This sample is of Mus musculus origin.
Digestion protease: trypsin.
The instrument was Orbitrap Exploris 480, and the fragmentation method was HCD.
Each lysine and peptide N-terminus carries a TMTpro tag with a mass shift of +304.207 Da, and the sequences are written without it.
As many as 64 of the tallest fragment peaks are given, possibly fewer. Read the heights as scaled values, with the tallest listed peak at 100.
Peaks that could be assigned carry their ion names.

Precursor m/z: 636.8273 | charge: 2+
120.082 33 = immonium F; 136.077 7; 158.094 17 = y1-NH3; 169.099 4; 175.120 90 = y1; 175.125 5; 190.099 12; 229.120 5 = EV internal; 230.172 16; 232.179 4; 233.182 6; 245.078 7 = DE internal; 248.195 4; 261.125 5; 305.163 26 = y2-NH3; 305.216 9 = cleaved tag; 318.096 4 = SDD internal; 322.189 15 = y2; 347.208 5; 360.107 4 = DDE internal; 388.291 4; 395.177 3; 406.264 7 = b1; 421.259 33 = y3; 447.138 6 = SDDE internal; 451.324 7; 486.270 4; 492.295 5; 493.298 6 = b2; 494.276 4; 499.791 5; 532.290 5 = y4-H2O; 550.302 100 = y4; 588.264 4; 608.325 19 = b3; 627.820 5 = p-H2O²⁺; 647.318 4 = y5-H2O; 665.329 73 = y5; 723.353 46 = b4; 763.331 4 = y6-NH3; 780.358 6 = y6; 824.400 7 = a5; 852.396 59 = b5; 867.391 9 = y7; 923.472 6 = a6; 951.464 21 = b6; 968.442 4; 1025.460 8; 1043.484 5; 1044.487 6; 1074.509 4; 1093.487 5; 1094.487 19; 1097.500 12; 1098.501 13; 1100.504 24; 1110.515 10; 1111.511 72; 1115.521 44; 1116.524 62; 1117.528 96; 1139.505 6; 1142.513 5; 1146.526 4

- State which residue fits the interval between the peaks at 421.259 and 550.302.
  A gap of 129.043 fits glutamate (E), residue mass 129.043.

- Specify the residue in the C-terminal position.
  Arginine, i.e. R.

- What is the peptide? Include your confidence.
  TSDDEVFR
Confidence in the match: very strong
Competing matches: none close